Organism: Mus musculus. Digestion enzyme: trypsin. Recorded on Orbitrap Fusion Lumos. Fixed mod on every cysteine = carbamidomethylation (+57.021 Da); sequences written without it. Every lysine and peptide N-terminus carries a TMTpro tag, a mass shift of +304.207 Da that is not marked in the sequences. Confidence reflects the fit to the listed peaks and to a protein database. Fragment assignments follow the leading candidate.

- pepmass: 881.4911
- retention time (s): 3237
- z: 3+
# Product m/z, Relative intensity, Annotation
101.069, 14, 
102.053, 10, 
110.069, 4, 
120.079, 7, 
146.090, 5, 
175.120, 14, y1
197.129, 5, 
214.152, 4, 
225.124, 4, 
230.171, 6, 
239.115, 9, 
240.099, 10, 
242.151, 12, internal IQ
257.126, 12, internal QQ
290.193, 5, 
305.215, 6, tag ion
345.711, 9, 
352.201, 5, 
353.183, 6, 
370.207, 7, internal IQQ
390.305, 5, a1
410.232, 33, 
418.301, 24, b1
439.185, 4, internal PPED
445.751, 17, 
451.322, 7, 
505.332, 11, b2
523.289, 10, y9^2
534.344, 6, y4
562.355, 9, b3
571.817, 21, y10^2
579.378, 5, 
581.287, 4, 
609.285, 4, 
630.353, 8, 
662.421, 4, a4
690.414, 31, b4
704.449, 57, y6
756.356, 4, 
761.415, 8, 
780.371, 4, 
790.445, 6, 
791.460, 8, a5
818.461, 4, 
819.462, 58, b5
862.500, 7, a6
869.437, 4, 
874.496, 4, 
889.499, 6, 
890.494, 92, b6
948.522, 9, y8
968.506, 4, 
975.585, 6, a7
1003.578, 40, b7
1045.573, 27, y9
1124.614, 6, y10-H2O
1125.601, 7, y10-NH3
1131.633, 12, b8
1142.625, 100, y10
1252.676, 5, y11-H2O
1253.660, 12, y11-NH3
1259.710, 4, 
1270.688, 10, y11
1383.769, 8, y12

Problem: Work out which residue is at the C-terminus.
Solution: Arginine (R).

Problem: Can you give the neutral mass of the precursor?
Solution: First m/z − 1.00728, then × 3: 2641.451 Da.

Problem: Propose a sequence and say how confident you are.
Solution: ISGQEAIQQLQPPEDGLFLVR
Posterior probability: 0.99

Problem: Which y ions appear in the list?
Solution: y1, y4, y6, y8, y9, y10, y11 and y12.